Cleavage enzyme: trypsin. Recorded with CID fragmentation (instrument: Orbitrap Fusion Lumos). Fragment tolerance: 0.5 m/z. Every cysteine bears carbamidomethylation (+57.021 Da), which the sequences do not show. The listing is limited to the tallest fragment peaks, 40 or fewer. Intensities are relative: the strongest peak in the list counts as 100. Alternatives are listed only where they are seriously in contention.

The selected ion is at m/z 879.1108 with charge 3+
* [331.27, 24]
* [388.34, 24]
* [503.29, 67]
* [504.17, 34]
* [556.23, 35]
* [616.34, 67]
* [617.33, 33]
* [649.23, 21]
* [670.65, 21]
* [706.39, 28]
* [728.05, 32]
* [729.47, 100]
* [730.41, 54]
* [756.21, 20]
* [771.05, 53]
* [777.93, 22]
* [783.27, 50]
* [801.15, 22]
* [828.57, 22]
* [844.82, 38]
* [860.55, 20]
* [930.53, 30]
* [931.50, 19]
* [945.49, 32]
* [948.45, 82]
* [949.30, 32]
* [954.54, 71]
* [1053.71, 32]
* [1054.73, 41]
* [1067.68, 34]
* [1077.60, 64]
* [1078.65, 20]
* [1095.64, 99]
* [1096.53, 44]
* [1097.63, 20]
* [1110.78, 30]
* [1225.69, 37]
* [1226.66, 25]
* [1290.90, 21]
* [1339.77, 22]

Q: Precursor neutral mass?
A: 2634.311 Da. Working: subtract the proton mass 1.00728 from the m/z, then multiply by 3.

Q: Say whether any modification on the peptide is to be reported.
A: Nope.

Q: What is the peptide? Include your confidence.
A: AAGSVAASDAFFPFADGPQVLIDGGVR 0.99

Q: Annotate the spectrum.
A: 729.47 [y7], 1095.64 [b12], 948.45 [b11], 503.29 [y5], 616.34 [y6], 771.05 [y15(2+)], 1096.53 [b12+i], 1054.73 [y20(2+)], 844.82 [y16(2+)], 1225.69 [y12], 617.33 [y6+i], 949.30 [b11+i], 1053.71 [y10], 1110.78 [y11], 1226.66 [y12+i], 331.27 [y3], 388.34 [y4], 828.57 [y8], 1339.77 [b14], 670.65 [b14(2+)], 649.23 [y13(2+)]

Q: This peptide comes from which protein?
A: Bifunctional purine biosynthesis protein PurH (purH, U1F9S8), residues 454 to 480.

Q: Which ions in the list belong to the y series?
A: y3, y4, y5, y6, y7, y8, y10, y11, y12, y13, y15, y16 and y20.

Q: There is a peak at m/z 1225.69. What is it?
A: At m/z 1225.69 the ion is y12, which denotes the last 12 residues (DGPQVLIDGGVR), charge 1+.

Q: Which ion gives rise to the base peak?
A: The identity of the m/z 729.47 peak is y7: the last 7 residues (LIDGGVR), charge 1+.